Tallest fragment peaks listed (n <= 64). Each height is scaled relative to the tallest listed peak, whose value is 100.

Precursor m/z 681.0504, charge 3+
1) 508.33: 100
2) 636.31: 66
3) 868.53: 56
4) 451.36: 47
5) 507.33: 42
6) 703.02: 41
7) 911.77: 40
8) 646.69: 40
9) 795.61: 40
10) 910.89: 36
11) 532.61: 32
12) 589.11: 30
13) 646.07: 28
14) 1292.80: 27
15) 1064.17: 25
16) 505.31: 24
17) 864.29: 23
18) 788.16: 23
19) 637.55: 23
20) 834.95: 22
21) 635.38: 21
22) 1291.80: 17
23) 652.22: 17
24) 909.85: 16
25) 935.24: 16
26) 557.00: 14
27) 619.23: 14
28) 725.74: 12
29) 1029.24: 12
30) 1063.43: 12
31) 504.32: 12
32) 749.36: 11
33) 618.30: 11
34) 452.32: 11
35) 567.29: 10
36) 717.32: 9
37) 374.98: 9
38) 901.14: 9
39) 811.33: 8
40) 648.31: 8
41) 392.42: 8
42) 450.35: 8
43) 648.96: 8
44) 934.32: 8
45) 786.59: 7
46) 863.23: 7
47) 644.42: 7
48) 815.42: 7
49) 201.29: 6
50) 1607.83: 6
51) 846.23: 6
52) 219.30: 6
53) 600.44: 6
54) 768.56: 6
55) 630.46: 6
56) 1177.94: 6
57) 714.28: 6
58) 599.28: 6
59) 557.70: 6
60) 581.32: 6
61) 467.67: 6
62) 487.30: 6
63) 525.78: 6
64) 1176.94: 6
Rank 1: [iTRAQ8plex]-SLPDFAELDLQGK[iTRAQ8plex] - firm
Mods: an iTRAQ 8-plex tag on the N-terminus and an iTRAQ 8-plex tag on K13; Calculated mass: 2040.1353 Da; Precursor error: -2.9 ppm; Share of listed intensity explained: 47%; Protein match: Regulatory factor X1 (Rfx1, D3ZQ82)
Fragment matches: y(1) (451.36), y(2) (508.33), y(3) (636.31), y(4) (749.36), b(2) (505.31), b(4) (717.32), b(6) (935.24), b(7)++ (532.61), b(9) (1292.80), b(9)++ (646.69), b(10)++ (703.02), b(12)++ (795.61), y(3)-H2O (618.30), y(3)-NH3 (619.23), b(2)-H2O (487.30), y(8)++ or b(8)++ (589.11), b(5) or y(5) (864.29), y(1) M+1 (452.32)

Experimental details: Biological source: Rattus rattus. The sample: material: INS-1E insulinoma cells; strain: INS-1E. The peptides result from digestion with trypsin. Instrument: LTQ Orbitrap Velos (fragmentation by CID). The fragment scans are low resolution (about ±0.5 m/z).